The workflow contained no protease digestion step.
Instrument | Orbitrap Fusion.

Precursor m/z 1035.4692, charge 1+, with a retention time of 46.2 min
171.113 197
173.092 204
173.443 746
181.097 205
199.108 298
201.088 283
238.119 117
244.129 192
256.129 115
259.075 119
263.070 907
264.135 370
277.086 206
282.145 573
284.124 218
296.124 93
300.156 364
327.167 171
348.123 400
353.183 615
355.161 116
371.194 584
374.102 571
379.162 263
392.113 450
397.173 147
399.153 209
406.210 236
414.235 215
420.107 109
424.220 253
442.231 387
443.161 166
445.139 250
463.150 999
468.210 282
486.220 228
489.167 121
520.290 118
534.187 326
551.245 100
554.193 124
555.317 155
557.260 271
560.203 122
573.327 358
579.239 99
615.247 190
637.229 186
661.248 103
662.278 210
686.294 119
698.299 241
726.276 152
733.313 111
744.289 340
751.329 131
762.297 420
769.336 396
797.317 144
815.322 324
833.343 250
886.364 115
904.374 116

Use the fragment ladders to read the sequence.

Given a precursor m/z of 1035.4692 and a charge of 1+, the neutral mass equals 1034.462 Da.

b ions, from the N-terminus, starting at a proton (1.007):
b2 201.088: +200.081 = possibly A + E, or C + P (order not shown)
b3 348.123: +147.035 = M(+15.99)
b4 463.150: +115.027 = D
b5 560.203: +97.053 = P
b6 661.248: +101.045 = T
b7 762.297: +101.049 = T
b8 833.343: +71.046 = A
b9 904.374: +71.031 = A
Step from the final b ion to the whole peptide (MH+ - H2O): 113.08 = L/I

Putting the steps together: [200.081 Da]M[Oxidation]DPTTAAL. This is not a full sequence. Any L could be I.

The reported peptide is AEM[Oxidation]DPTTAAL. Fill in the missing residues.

The gap of 200.081 is AE, calculated 200.080.
Whole peptide: calculated 1034.459 Da, measured 1034.462.

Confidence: secure, 99%
Labelled peaks: 573.33 -> y6; 201.09 -> b2; 348.12 -> b3; 463.15 -> b4; 560.20 -> b5; 661.25 -> b6; 762.30 -> b7; 833.34 -> b8; 904.37 -> b9; 555.32 -> y6-H2O; 284.12 -> b3-CH4SO; 399.15 -> b4-CH4SO; 698.30 -> b7-CH4SO; 744.29 -> b7-H2O; 769.34 -> b8-CH4SO; 815.32 -> b8-H2O; 886.36 -> b9-H2O; 173.09 -> a2; 244.13 -> internal TAA; 282.15 -> internal PTT-H2O; 300.16 -> internal PTT; 371.19 -> internal PTTA; 374.10 -> internal EM[Oxidation]D-H2O; 392.11 -> internal EM[Oxidation]D; 442.23 -> internal PTTAA; 489.17 -> internal EM[Oxidation]DP